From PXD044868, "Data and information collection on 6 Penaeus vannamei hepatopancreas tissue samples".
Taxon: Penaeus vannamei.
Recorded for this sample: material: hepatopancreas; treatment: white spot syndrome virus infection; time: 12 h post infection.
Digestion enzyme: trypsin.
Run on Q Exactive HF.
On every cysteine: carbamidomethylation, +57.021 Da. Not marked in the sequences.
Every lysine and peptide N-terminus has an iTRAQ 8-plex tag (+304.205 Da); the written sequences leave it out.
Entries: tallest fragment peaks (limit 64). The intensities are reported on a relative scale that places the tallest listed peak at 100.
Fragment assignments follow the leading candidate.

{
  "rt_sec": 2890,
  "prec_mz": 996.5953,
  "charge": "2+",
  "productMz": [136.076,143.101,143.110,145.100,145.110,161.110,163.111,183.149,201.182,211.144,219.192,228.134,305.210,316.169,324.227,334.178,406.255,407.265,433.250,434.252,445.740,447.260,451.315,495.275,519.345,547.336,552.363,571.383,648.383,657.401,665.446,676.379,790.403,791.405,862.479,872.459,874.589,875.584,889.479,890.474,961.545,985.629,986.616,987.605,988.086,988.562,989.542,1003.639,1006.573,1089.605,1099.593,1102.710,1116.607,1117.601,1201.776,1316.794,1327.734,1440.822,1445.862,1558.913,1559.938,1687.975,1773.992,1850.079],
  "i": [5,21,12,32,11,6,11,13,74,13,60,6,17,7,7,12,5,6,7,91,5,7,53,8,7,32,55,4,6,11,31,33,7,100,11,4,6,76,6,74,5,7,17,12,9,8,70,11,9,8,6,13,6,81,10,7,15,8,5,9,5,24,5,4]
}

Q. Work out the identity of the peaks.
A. 451.315 -> y1 | 552.363 -> y2 | 665.446 -> y3 | 875.584 -> y5 | 1003.639 -> y6 | 1102.710 -> y7 | 1201.776 -> y8 | 1316.794 -> y9 | 434.252 -> b1 | 547.336 -> b2 | 676.379 -> b3 | 791.405 -> b4 | 890.474 -> b5 | 989.542 -> b6 | 1117.601 -> b7 | 1327.734 -> b9 | 1440.822 -> b10 | 985.629 -> y6-H2O | 986.616 -> y6-NH3 | 872.459 -> b5-H2O | 1099.593 -> b7-H2O | 406.255 -> a1 | 519.345 -> a2 | 648.383 -> a3 | 862.479 -> a5 | 961.545 -> a6 | 1089.605 -> a7 | 988.086 -> parent-NH3++ | 183.149 -> int. PI-CO | 211.144 -> int. PI | 228.134 -> int. VQ | 324.227 -> int. PII | 305.210 -> intact tag

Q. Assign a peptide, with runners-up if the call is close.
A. {"ELEDVVQPIITK": "99%"}

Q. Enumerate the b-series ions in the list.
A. b1, b2, b3, b4, b5, b6, b7, b9 and b10.

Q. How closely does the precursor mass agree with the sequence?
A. Theoretical m/z 996.5955; mass error -0.2 ppm.

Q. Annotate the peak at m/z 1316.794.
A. m/z 1316.794 = y9; the last 9 residues (DVVQPIITK), charge 1+.

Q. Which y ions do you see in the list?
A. y1, y2, y3, y5, y6, y7, y8 and y9.